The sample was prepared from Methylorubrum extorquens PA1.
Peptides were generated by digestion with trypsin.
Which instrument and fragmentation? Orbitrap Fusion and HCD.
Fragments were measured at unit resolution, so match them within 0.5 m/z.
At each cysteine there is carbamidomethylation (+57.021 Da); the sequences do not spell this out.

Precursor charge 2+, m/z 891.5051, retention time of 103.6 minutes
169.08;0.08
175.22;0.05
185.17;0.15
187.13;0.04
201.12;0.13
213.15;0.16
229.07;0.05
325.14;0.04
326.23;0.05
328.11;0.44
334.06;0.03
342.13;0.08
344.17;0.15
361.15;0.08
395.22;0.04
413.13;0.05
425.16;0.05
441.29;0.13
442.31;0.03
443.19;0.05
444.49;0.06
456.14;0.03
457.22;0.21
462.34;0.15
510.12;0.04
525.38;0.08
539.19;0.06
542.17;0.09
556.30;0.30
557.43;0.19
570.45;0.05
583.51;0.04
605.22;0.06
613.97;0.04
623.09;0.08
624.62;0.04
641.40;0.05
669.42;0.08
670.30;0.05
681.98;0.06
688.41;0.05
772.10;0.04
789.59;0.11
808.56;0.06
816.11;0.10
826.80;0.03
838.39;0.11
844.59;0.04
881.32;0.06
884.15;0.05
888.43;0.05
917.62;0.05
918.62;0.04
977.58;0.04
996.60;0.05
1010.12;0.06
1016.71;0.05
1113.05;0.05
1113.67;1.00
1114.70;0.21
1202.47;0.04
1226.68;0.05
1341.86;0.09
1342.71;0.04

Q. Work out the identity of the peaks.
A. 175.22 y(1)+ +R; 361.15 y(3)+ +AD; 462.34 y(4)+ +T; 688.41 y(6)+ +LL; 789.59 y(7)+ +T; 917.62 y(8)+ +Q; 1016.71 y(9)+ +V; 1113.67 y(10)+ +P; 1226.68 y(11)+ +L; 613.97 y(11)++; 1341.86 y(12)+ +D; 213.15 b(2)+ +VL; 328.11 b(3)+ +D; 441.29 b(4)+ +L; 556.30 b(5)+ +D; 669.42 b(6)+ +L; 344.17 y(3)-NH3+; 185.17 a(2)+; 641.40 a(6)+; 442.31 b(4)+ isotope; 670.30 b(6)+ isotope; 1114.70 y(10)+ isotope; 1342.71 y(12)+ isotope

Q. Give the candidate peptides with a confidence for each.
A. VLDLDLPVQTLLTADR (very high, 99%)

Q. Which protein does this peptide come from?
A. Protein HflC (BK022_00530, A0A1S1P5Q4), residues 73 to 88 (shared; other genes: 2).